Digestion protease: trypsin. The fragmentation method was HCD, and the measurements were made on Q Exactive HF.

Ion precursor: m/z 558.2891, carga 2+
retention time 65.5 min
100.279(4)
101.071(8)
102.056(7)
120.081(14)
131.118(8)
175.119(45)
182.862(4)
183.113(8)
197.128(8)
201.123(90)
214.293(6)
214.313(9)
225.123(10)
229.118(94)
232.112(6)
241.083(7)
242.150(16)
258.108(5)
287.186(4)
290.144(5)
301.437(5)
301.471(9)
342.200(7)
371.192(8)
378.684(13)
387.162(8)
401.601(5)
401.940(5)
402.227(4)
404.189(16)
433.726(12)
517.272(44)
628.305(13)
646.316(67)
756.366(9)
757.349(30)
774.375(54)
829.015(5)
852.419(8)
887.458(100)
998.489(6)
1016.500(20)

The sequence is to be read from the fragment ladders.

Precursor neutral mass is 1114.564 Da (m/z 558.2891, charge state 2+).

y ladder (C-terminus first), start = water + proton (19.018):
y1 175.119: +156.101 = R
y2 290.144: +115.025 = D
y3 404.189: +114.045 = N
y4 517.272: +113.083 = L/I
y5 646.316: +129.044 = E
y6 774.375: +128.059 = Q
y7 887.458: +113.083 = L/I
y8 1016.500: +129.042 = E
The gap from the last y ion to the whole peptide (MH+) is 99.07, which corresponds to V

Start at 1.007 (a proton) and follow the b series from the N-terminus:
b2 229.118: +228.111 = a gap that could be D + L/I, or E + V, or M + P
b3 342.200: +113.082 = L/I

The spectrum matches VELQELNDR, whose calculated mass is 1114.562 Da. The ladders do not distinguish L from I.

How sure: 0.99
Fragment matches: 101.071 [Q immonium], 102.056 [E immonium], 175.119 [y1], 201.123 [a2], 229.118 [b2], 242.150 [internal LQ], 258.108 [internal QE], 290.144 [y2], 342.200 [b3], 371.192 [internal ELQ], 378.684 [y6-H2O 2+], 387.162 [y3-NH3], 404.189 [y3], 517.272 [y4], 628.305 [y5-H2O], 646.316 [y5], 756.366 [y6-H2O], 757.349 [y6-NH3], 774.375 [y6], 887.458 [y7], 998.489 [y8-H2O], 1016.500 [y8]